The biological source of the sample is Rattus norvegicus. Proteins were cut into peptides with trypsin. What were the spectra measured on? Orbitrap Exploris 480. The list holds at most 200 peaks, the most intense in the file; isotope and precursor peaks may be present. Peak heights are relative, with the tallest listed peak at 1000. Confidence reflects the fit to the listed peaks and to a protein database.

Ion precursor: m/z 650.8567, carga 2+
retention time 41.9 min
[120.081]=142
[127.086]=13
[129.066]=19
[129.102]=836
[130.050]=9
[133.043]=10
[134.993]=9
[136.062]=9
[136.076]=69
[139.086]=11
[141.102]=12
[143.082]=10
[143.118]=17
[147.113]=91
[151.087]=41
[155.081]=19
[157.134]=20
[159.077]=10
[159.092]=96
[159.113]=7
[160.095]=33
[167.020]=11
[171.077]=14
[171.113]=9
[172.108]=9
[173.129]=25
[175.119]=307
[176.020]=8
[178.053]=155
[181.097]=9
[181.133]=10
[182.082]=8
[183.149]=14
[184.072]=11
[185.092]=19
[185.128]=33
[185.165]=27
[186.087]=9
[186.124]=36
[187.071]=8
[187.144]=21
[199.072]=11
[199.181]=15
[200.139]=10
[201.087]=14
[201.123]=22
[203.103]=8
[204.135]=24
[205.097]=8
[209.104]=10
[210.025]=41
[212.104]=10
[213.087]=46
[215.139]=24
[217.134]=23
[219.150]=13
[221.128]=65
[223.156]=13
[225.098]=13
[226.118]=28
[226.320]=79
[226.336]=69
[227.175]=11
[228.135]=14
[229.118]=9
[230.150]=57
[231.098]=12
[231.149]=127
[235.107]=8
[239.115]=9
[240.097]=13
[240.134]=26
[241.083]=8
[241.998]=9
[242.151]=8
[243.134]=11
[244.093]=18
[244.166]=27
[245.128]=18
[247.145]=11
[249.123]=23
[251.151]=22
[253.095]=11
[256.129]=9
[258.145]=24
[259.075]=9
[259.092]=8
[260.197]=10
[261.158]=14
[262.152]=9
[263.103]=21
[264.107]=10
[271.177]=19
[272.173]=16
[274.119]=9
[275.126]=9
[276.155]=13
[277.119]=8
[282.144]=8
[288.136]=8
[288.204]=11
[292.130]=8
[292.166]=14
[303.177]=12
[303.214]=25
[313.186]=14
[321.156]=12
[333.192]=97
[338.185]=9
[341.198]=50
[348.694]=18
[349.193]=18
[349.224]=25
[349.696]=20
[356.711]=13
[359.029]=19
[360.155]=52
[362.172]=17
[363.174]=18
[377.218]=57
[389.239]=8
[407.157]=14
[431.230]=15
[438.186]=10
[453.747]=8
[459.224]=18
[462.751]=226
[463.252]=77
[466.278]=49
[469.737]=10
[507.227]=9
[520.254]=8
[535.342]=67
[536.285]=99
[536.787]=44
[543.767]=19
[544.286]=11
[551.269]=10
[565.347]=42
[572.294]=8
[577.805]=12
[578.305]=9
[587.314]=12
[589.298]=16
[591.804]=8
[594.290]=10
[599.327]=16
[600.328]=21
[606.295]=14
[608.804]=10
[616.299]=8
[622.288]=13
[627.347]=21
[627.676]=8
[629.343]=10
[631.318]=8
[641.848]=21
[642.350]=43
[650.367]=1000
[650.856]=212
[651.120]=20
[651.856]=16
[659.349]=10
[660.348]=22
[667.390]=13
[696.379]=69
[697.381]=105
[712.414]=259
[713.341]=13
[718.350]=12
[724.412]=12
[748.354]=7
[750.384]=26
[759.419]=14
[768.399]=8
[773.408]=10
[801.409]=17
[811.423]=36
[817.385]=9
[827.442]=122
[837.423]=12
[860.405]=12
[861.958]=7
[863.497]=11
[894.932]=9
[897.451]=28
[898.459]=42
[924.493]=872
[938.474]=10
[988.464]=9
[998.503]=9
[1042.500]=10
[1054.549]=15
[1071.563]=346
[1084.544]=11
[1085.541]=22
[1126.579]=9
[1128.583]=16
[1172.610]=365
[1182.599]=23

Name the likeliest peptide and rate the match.
KTFPDFVYKR
Confidence: 99%

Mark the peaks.
F immonium	120.081
Y immonium	136.076
y(1)	175.119
int(PD-CO)	185.092
int(PD)	213.087
int(FP-CO)	217.134
int(FV-CO)	219.150
int(TF-CO)	221.128
b(2)	230.150
int(DF-CO)	235.107
int(FP)	245.128
int(FV)	247.145
int(TF)	249.123
int(DF)	263.103
int(YK)	292.166
y(2)	303.214
a(3)	349.224
y(5)++	356.711
int(FPD)	360.155
int(DFV)	362.172
b(3)	377.218
y(7)-H2O++	453.747
int(PDFV)	459.224
y(7)++	462.751
y(7)++ isotope	463.252
y(3)	466.278
int(FPDF)	507.227
y(8)++	536.285
y(8)++ isotope	536.787
y(4)	565.347
y(9)-H2O++	577.805
y(9)-H2O++ isotope	578.305
b(5)	589.298
int(PDFVY)	622.288
prec-H2O++	641.848
prec++	650.856
y(5)	712.414
b(6)-H2O	718.350
int(PDFVYK)	750.384
y(6)	827.442
y(7)	924.493
b(8)	998.503
y(8)	1071.563
y(9)	1172.610
Likely interfering peptide: ITWSNPPAQGAR (2+), giving b(2) 215.139, y(3) 303.177, y(6) 599.327, y(7) 696.379, y(9) 897.451